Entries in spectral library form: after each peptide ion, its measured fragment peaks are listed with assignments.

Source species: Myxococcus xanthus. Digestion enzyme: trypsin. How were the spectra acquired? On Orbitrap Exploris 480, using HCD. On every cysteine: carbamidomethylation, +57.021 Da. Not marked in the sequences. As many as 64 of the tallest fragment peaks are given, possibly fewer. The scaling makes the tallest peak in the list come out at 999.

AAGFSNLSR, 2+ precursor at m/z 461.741
BEGIN PEAKS
255.642 179
262.151 101 (y(2))
265.118 134
272.172 65
276.168 86
283.144 91
284.198 70
304.162 129
310.650 77
315.167 67 (internal SNL)
319.177 80
320.694 117
333.181 66
341.018 97
348.224 93
359.027 138
366.164 145
373.221 307
376.707 162
404.223 80
414.693 62
417.248 218
423.544 226
423.879 102
429.087 112
431.216 74
443.224 104
444.234 103
446.271 147
452.750 137
456.200 75
474.227 80
488.226 83
489.278 150 (y(4))
491.247 72
510.279 289
514.774 79
517.310 83
519.269 78
530.329 377
538.304 107
576.311 692 (y(5))
604.342 248
611.272 67
620.318 113
621.305 73
639.322 294
641.362 131
658.388 674
666.328 256
675.377 414
680.372 71
691.350 82
723.378 214 (y(6))
735.345 75
736.369 64
737.363 632
752.402 246
759.435 340
762.391 70 (y(7)-H2O)
780.398 999 (y(7))
793.419 92
808.400 256
851.436 115 (y(8))
END PEAKS
Assignment confidence: confident

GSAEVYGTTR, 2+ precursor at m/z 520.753
BEGIN PEAKS
251.103 188
253.093 102
264.175 67
265.119 87
279.097 162
281.051 631
282.051 449
283.050 221
299.062 652
301.060 317
304.162 67
310.180 54
331.669 73
344.978 115
345.140 179 (b(4))
345.975 147
359.028 60
360.029 91
370.688 68
377.199 159
377.705 206
388.696 176
395.198 53
405.186 57
405.714 76
406.218 214
415.038 118
416.038 368
416.217 82
417.036 277
426.197 55 (b(5)-H2O)
434.237 398 (y(4))
455.748 78
457.279 67
470.730 83
488.747 62
502.261 101
502.756 64
511.266 712
532.273 79
534.259 59
540.294 60
559.322 66
560.324 67
597.299 999 (y(5))
598.312 279
616.343 254
617.345 323
618.341 62
633.317 54
662.327 226
696.367 542 (y(6))
697.381 150
725.378 112
747.362 91
754.395 66
789.378 126
803.404 55
807.409 103 (y(7)-H2O)
810.428 64
811.434 166
825.413 268 (y(7))
877.447 54
896.451 94 (y(8))
END PEAKS
Assignment confidence: confident

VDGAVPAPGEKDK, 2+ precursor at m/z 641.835
BEGIN PEAKS
255.146 55
272.126 134 (b(3))
272.170 208
297.155 46
315.167 100 (a(4))
325.152 38 (b(4)-H2O)
343.161 514 (b(4))
412.221 39 (y(8)-H2O^2+)
414.235 78 (a(5))
421.227 89 (y(8)^2+)
424.099 22
439.268 25
442.231 71 (b(5))
470.763 39 (y(9)^2+)
471.258 20
531.221 21
535.289 21
598.261 23
610.299 56
613.342 78
623.358 20
624.337 57
632.319 34
655.336 25 (y(6)-H2O)
673.349 260 (y(6))
695.346 28
744.383 38 (y(7))
756.162 28
823.440 38 (y(8)-H2O)
841.228 28
841.264 13
841.440 999 (y(8))
940.504 100 (y(9))
941.525 31
1068.559 47 (y(11))
1183.598 24 (y(12))
END PEAKS
Assignment confidence: confident

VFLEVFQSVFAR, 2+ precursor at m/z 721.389
BEGIN PEAKS
261.161 106 (internal FL)
284.198 366
291.473 89
328.184 80
342.205 116 (internal LEV)
360.230 175 (b(3))
369.287 177
389.164 91
390.205 150 (internal FLE)
397.281 228
461.273 90 (a(4))
476.248 167
489.268 162 (b(4))
579.323 283 (y(5))
589.327 108 (y(10)-H2O^2+)
602.365 108
702.416 127
707.388 279 (y(6))
733.398 150
817.439 206
854.455 999 (y(7))
903.434 108
932.463 758
953.522 577 (y(8))
1045.555 855
1082.563 531 (y(9))
1158.641 357
1195.656 436 (y(10))
END PEAKS
Assignment confidence: probable